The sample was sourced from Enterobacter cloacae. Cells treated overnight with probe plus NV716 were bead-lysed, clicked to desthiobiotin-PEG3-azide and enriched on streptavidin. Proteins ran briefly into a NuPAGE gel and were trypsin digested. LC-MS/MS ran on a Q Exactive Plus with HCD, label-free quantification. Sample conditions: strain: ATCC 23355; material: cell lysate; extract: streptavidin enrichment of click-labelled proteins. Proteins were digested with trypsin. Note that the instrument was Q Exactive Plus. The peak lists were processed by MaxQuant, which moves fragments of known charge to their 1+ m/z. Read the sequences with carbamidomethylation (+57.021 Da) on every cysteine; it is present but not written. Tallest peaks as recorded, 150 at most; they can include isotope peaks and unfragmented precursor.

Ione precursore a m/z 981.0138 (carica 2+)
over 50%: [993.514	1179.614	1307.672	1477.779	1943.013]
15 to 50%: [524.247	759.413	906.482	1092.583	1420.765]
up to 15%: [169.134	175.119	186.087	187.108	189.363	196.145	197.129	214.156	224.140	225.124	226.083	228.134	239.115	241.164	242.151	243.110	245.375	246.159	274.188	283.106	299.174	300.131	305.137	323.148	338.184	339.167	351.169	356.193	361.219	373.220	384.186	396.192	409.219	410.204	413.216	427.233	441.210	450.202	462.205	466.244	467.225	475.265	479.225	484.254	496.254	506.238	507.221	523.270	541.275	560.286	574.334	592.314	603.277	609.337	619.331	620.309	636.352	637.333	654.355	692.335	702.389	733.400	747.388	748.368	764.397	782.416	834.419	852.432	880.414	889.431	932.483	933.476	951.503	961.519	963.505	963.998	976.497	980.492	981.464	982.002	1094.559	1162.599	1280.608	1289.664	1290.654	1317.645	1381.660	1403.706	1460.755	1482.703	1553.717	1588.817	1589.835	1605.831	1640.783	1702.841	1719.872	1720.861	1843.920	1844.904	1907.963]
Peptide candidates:
#1 QLNQGLQSVSFGQVNSVR (prob. 0.99)
Calculated monoisotopic mass: 1960.0126 Da
Precursor mass error: +0.2 ppm
Intensity explained: 75%
Bonds covered: 16 of 17
Precursor neutral mass: 1960.013 Da
Residues the ladder does not order: Q1-L2
Annotated peaks: 175.119 -> y1, 186.087 -> int(QG), 187.108 -> int(SV), 214.156 -> a2, 224.140 -> b2-H2O, 225.124 -> b2-NH3, 228.134 -> int(LN), 242.151 -> b2, 243.110 -> int(NQ), 274.188 -> y2, 299.174 -> int(QGL), 300.131 -> int(NQG), 338.184 -> b3-H2O, 339.167 -> b3-NH3, 356.193 -> b3, 361.219 -> y3, 413.216 -> int(LNQG), 427.233 -> int(QGLQ), 466.244 -> b4-H2O, 467.225 -> b4-NH3, 475.265 -> y4, 484.254 -> b4, 523.270 -> b5-H2O, 524.247 -> b5-NH3, 541.275 -> b5, 574.334 -> y5, 636.352 -> b6-H2O, 637.333 -> b6-NH3, 654.355 -> b6, 702.389 -> y6, 759.413 -> y7, 764.397 -> b7-H2O, 782.416 -> b7, 852.432 -> b8-NH3, 906.482 -> y8, 951.503 -> b9-NH3, 976.497 -> y9-NH3, 993.514 -> y9, 1092.583 -> y10, 1162.599 -> y11-NH3, 1179.614 -> y11, 1289.664 -> y12-H2O, 1290.654 -> y12-NH3, 1307.672 -> y12, 1420.765 -> y13, 1460.755 -> y14-NH3, 1477.779 -> y14, 1588.817 -> y15-NH3, 1605.831 -> y15, 1702.841 -> y16-NH3, 1719.872 -> y16, 1720.861 -> y16 iso1